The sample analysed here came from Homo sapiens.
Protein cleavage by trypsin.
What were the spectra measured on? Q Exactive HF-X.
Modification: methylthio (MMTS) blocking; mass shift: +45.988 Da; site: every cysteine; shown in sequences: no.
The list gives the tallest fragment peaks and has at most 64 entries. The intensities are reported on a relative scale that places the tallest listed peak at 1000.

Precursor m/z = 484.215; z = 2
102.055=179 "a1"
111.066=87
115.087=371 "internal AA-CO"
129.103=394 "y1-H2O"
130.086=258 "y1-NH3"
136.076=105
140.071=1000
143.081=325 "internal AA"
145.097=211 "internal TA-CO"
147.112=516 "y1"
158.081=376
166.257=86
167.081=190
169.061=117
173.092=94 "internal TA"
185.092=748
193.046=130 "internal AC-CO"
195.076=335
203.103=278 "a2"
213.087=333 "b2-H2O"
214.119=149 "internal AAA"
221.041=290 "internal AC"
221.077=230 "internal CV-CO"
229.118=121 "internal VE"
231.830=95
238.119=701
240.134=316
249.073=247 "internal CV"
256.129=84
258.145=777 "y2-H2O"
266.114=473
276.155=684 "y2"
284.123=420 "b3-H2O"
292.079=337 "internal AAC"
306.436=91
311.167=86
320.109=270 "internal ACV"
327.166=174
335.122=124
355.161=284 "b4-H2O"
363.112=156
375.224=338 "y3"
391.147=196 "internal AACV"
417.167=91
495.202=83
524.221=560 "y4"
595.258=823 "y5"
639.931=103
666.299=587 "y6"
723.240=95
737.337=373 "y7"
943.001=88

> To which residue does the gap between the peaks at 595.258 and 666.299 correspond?
It works out to 71.041, which fits alanine (A) (residue mass 71.037).

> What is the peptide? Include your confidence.
  ETAAACVEK [99%]

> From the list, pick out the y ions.
y1, y2, y3, y4, y5, y6 and y7.

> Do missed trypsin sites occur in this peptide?
No site was missed.

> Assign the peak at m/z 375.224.
m/z 375.224, ion y3, the last 3 residues (VEK), charge 1+.